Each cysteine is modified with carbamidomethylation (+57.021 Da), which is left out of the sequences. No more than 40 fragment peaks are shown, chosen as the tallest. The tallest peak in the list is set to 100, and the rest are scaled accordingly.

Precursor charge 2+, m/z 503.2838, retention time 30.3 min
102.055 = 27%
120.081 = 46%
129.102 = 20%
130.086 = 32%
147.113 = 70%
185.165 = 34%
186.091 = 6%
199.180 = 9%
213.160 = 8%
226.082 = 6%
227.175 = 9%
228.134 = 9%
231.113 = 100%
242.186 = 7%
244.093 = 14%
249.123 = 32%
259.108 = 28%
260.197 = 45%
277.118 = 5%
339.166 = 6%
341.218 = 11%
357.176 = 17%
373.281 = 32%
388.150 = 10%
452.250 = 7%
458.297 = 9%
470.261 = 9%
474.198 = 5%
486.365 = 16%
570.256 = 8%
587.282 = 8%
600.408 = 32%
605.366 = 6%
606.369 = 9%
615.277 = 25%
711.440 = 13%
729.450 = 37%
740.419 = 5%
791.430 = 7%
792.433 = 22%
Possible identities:
- EFENIIIK: 0.99
Elemental formula: C47H76N10O14
Calculated monoisotopic mass: 1004.5542 Da
Precursor error: -1.2 ppm
Neutral mass: 1004.553 Da
Order not fixed by the main ion series: E1-F2
Fragment matches: 147.113 = y1, 260.197 = y2, 373.281 = y3, 486.365 = y4, 600.408 = y5, 729.450 = y6, 277.118 = b2, 129.102 = y1-H2O, 130.086 = y1-NH3, 242.186 = y2-H2O, 711.440 = y6-H2O, 259.108 = b2-H2O, 388.150 = b3-H2O, 615.277 = b5-H2O, 102.055 = a1, 249.123 = a2, 199.180 = II-CO internal, 226.082 = EN-H2O internal, 227.175 = II internal, 228.134 = NI internal, 244.093 = EN internal, 339.166 = ENI-H2O internal, 341.218 = NII internal, 357.176 = ENI internal, 470.261 = ENII internal, 120.081 = imm F

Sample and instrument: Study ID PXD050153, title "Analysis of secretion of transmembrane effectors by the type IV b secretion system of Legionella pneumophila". In terms of species, the sample is from Legionella pneumophila. Enzyme used for proteolysis: trypsin. These are HCD spectra acquired on Q Exactive.